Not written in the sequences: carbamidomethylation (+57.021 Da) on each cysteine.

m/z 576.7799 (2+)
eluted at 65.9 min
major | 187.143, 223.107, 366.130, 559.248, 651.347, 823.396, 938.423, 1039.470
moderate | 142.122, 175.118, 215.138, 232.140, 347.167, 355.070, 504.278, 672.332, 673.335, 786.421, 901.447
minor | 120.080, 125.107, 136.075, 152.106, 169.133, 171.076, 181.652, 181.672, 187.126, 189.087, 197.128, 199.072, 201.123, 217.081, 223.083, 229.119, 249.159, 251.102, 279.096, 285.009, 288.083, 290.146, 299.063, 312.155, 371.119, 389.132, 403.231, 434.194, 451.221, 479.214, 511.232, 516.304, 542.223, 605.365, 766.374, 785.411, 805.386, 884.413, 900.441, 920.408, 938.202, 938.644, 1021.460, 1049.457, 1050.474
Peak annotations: 175.118 -> y1 +R, 290.146 -> y2 +D, 403.231 -> y3 +L, 504.278 -> y4 +T, 651.347 -> y5 +F, 766.374 -> y6 +D, 823.396 -> y7 +G, 938.423 -> y8 +D, 1039.470 -> y9 +T, 215.138 -> b2 +LT, 805.386 -> y7-H2O, 920.408 -> y8-H2O, 1021.460 -> y9-H2O, 511.232 -> y9-H2O^2, 197.128 -> b2-H2O, 312.155 -> b3-H2O, 187.143 -> a2, 189.087 -> TD-CO internal, 199.072 -> TD-H2O internal, 201.123 -> LD-CO internal, 217.081 -> TD internal, 229.119 -> LD internal, 288.083 -> DGD internal, 389.132 -> TDGD internal, 120.080 -> Imm-F
Proposed peptides:
1. LTDGDFTLDR [99%]
Modified residues: none
Mass error: -0.5 ppm
Matched intensity: 53%
Bonds covered: 9 of 9
Source protein: Electron transfer flavoprotein subunit beta (etfB, P9WNG7)
Residues: 20-29
Looks chimeric with: SYDILPDDGR (2+, m/z 575.77): 232.140 -> y2, 251.102 -> b2, 347.167 -> y3, 366.130 -> b3, 479.214 -> b4, 559.248 -> y5, 672.332 -> y6, 785.411 -> y7, 900.441 -> y8

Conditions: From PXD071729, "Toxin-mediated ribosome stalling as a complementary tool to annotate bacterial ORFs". The origin of the sample is Mycobacterium tuberculosis H37Rv. The protease here was trypsin. Which instrument? Orbitrap Eclipse.